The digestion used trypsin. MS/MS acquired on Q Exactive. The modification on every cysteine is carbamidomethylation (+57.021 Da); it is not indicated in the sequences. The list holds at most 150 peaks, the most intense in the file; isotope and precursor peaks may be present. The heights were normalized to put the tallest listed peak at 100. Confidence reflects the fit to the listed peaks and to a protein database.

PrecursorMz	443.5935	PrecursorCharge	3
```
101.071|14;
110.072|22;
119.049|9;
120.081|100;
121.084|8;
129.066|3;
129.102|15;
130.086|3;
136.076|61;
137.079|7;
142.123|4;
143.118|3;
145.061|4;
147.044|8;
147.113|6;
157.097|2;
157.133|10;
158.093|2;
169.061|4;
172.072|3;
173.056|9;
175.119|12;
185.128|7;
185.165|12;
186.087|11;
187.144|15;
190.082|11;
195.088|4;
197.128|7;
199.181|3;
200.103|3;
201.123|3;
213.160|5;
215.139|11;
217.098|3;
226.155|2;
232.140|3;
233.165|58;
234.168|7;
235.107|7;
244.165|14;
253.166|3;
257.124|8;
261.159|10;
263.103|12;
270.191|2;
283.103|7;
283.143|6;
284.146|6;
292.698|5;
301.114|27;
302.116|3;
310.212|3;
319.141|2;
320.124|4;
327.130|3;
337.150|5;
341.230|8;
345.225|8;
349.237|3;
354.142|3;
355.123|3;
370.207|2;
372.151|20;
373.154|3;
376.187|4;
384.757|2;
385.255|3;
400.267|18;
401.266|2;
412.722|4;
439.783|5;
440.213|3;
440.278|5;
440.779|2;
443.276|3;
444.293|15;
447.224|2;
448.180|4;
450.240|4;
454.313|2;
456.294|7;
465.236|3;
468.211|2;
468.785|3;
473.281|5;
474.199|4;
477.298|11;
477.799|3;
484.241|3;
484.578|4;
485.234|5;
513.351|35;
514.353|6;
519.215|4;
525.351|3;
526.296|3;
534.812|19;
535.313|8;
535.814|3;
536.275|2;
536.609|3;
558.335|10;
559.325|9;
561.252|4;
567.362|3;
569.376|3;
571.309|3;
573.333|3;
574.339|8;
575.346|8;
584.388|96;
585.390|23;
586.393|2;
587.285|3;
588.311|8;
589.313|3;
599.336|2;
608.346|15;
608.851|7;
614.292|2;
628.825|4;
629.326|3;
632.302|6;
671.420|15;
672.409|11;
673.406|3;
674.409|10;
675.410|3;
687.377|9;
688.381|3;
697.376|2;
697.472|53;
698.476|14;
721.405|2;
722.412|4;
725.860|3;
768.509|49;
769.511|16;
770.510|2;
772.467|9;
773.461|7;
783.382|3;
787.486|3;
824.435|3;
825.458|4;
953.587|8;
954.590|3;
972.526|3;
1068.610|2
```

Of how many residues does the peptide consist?
12 residues long.

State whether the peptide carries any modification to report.
No, there is none to report.

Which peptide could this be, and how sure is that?
LFDGQALAIRPK (prob. 99%)

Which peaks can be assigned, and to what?
imm(Q) at 101.07, imm(F) at 120.08, imm(F) M+1 at 121.08, y1-H2O at 129.10, y1-NH3 at 130.09, int DG-CO at 145.06, y1 at 147.11, int AL-CO at 157.13, int GQ-CO at 158.09, int DG at 173.06, int AL at 185.13, int GQ at 186.09, int QA at 200.10, y2-H2O at 226.16, a2 at 233.17, a2 M+1 at 234.17, int FD-CO at 235.11, y2 at 244.17, int GQA at 257.12, b2 at 261.16, int FD at 263.10, int IR at 270.19, y5++ at 292.70, int DGQ at 301.11, int DGQ M+1 at 302.12, int FDG at 320.12, int AIR at 341.23, y6++ at 349.24, int GQAL at 370.21, int DGQA at 372.15, int DGQA M+1 at 373.15, b3 at 376.19, y7++ at 384.76, y3 at 400.27, y3 M+1 at 401.27, y8-NH3++ at 440.28, y8-NH3++ M+1 at 440.78, int FDGQ at 448.18, int LAIR at 454.31, y9-NH3++ at 468.79, y9++ at 477.30, y9++ M+1 at 477.80, y4 at 513.35, y4 M+1 at 514.35, y10-NH3++ at 526.30, y10++ at 534.81, y10++ M+1 at 535.31, y10++ M+2 at 535.81, y5-NH3 at 567.36, y5 at 584.39, y5 M+1 at 585.39, y5 M+2 at 586.39, y11-H2O++ at 599.34, y11++ at 608.35, y11++ M+1 at 608.85, b6-H2O at 614.29, b6 at 632.30, y6 at 697.47, y6 M+1 at 698.48, y7 at 768.51, y7 M+1 at 769.51, y7 M+2 at 770.51, y9 at 953.59, y9 M+1 at 954.59, y10 at 1068.61

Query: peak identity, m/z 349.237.
The annotation at m/z 349.237 is y6++, which stands for the last 6 residues (LAIRPK), charge 2+.

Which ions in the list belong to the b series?
b2, b3 and b6.